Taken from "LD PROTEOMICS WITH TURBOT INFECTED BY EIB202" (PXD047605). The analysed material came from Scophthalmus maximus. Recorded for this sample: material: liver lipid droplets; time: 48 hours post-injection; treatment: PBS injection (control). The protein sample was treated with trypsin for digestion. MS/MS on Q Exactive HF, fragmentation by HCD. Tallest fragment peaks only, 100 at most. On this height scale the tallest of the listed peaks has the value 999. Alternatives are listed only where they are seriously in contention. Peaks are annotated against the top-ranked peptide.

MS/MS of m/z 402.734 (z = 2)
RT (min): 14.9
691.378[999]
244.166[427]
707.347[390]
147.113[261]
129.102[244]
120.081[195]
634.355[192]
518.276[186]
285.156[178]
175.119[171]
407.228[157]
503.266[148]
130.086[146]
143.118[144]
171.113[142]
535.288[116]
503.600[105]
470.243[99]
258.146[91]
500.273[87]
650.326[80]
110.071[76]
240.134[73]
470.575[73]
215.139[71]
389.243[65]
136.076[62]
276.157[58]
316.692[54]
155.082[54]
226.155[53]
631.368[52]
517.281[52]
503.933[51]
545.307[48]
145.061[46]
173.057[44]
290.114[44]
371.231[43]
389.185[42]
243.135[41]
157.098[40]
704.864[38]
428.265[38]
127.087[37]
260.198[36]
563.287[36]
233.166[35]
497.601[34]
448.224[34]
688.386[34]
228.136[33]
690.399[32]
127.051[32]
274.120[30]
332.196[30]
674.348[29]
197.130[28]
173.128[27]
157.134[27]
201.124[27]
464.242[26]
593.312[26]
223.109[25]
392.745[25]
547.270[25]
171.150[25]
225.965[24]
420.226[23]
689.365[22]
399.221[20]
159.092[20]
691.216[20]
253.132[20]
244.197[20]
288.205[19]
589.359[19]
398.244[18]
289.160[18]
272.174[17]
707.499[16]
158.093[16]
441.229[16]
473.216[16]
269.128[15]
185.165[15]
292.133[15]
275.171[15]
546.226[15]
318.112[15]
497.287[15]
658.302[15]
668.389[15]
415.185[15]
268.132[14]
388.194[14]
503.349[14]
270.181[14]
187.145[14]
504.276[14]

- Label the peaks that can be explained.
  147.113,y_1 +K
244.166,y_2 +P
407.228,y_3 +Y
535.288,y_4 +Q
634.355,y_5 +V
691.378,y_6 +G
171.113,b_2 +LG
270.181,b_3 +V
398.244,b_4 +Q
129.102,y_1-H2O
130.086,y_1-NH3
226.155,y_2-H2O
674.348,y_6-NH3
143.118,a_2
285.156,int. GVQ
389.185,int. QYP
136.076,imm(Y)

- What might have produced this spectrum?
  LGVQYPK
Probability: 95%

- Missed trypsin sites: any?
  None present.